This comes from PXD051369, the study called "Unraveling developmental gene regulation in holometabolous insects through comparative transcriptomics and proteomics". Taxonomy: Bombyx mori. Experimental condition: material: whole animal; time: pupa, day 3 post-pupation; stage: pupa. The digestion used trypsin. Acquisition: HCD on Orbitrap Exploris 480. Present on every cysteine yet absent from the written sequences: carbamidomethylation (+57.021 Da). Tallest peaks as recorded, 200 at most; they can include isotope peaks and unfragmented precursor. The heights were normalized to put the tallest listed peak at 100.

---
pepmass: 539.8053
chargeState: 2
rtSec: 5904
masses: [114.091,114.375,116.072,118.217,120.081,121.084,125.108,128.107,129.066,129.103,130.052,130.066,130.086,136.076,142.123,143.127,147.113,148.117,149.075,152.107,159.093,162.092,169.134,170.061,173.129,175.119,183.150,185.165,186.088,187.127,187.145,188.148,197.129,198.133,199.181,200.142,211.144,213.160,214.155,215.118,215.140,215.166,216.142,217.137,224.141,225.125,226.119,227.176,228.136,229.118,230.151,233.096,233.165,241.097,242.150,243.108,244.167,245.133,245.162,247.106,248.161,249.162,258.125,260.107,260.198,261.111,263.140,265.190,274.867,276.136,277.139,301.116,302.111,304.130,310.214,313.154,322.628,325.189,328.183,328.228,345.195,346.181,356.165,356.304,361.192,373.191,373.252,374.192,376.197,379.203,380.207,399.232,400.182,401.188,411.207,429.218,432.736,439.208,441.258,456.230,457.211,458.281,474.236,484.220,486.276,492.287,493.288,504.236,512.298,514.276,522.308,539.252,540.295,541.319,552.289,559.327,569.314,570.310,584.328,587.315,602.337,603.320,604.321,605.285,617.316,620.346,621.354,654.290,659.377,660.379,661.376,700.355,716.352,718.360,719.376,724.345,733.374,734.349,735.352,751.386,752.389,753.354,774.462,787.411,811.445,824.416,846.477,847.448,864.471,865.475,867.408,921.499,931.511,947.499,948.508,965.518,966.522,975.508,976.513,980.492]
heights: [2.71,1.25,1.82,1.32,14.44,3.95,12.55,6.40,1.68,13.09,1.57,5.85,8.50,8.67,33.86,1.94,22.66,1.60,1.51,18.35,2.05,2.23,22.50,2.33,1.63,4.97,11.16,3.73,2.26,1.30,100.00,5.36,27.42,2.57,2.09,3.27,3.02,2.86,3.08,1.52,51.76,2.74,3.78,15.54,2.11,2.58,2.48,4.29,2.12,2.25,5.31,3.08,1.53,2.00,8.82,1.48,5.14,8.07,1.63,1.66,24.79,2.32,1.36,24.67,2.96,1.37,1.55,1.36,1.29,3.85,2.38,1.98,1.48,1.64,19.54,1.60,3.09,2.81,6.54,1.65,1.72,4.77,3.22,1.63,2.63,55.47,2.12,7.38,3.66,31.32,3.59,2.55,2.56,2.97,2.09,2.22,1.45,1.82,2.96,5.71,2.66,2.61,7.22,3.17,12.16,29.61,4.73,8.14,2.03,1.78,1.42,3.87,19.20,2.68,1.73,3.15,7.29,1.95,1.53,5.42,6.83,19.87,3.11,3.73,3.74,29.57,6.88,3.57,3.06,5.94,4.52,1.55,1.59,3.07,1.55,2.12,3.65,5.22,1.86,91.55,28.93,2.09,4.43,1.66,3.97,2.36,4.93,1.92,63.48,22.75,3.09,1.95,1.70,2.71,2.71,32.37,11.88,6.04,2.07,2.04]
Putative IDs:
  LTIMQLMTK: almost certain
Precursor mass error: +3.2 ppm
Backbone bonds with an ion: 8 of 8
Precursor neutral mass: 1077.596 Da
Stretches of unproven order: none
Peak annotations: y1-H2O+ at 129.103, y1-NH3+ at 130.086, y1+ at 147.113, y1+ 13C at 148.117, a2+ at 187.145, a2+ 13C at 188.148, b2-H2O+ at 197.129, b2-H2O+ 13C at 198.133, QL-CO internal at 214.155, b2+ at 215.140, b2+ 13C at 216.142, IM-CO internal at 217.137, y2-H2O+ at 230.151, MT internal at 233.096, QL internal at 242.150, IM internal at 245.133, y2+ at 248.161, y2+ 13C at 249.162, MQ internal at 260.107, MQ internal 13C at 261.111, b3-H2O+ at 310.214, b3+ at 328.228, TIM internal at 346.181, y3-H2O+ at 361.192, IMQ internal at 373.191, IMQ internal 13C at 374.192, y6++ at 376.197, y3+ at 379.203, y3+ 13C at 380.207, y7++ at 432.736, b4-H2O+ at 441.258, IMQL internal at 486.276, y4+ at 492.287, y4+ 13C at 493.288, MQLM internal at 504.236, b5-H2O+ at 569.314, y5-H2O+ at 602.337, y5-NH3+ at 603.320, y5-NH3+ 13C at 604.321, y5+ at 620.346, y5+ 13C at 621.354, y6-H2O+ at 733.374, y6+ at 751.386, y6+ 13C at 752.389, y7-NH3+ at 847.448, y7+ at 864.471, y7+ 13C at 865.475, y8+ at 965.518, y8+ 13C at 966.522